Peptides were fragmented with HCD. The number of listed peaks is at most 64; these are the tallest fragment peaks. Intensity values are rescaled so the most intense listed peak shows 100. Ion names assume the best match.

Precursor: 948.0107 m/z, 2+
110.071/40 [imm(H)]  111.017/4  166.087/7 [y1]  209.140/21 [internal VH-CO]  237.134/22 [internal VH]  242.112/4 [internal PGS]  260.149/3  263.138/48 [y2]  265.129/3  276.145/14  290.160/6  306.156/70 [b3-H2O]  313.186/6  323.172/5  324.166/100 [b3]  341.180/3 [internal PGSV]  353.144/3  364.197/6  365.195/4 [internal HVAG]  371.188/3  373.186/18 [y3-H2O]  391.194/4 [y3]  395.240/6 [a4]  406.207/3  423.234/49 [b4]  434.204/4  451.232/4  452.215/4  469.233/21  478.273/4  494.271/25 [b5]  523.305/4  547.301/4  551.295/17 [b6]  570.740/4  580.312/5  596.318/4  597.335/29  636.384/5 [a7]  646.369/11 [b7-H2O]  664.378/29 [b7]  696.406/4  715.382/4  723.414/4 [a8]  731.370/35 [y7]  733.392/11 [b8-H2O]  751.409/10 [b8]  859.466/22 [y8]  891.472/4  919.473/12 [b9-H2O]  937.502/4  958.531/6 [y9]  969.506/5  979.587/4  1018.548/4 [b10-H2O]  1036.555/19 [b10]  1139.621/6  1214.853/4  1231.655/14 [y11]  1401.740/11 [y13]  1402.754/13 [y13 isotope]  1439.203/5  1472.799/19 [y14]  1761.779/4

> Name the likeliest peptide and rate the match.
SVHVAGLSWVKPGSVQPF - 0.99

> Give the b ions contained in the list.
b3, b4, b5, b6, b7, b8 and b10.

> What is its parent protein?
AKT-interacting protein (AKTIP, Q9H8T0), residues 266 to 283.